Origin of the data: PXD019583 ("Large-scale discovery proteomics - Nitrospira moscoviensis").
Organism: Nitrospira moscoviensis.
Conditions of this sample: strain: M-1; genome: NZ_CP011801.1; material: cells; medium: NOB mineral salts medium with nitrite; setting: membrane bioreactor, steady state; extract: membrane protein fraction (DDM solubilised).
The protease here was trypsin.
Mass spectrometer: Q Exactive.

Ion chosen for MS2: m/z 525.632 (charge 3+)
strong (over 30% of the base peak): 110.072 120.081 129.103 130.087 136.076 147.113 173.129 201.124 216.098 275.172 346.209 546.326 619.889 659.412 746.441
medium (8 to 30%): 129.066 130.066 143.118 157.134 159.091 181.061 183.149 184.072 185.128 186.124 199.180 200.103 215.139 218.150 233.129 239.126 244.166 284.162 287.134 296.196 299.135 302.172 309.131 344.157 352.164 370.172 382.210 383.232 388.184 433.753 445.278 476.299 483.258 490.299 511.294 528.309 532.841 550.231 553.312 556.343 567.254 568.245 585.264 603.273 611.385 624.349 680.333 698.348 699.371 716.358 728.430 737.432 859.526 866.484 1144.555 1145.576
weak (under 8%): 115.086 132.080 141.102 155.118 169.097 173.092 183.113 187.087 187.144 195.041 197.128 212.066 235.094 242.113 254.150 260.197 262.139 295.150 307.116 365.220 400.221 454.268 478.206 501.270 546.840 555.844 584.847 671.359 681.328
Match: SQAGSTALISLTVAGAK 99%
PTMs: none; Molecular formula: C67H119N19O24; Protein: Large ribosomal subunit protein bL25 (rplY, A0A0K2G7Z5); Position in protein: 53-69; Protein's organism: Nitrospira moscoviensis; Neutral mass: 1573.874 Da; Order not fixed by the main ion series: S1-Q2, S5-A7
Peaks accounted for: 746.441: y8, 129.103: y1-H2O, 546.326: y6, 147.113: y1, 346.209: y4, 130.087: y1-NH3, 275.172: y3, 216.098: b2, 201.124: y2-NH3, 659.412: y7, 445.278: y5, 859.526: y9, 284.162: int SLT-H2O, 585.264: b7-H2O, 603.273: b7, 287.134: b3, 218.150: y2, 698.348: b8-H2O, 302.172: int SLT, 716.358: b8, 344.157: b4, 200.103: int AGA, 728.430: y8-H2O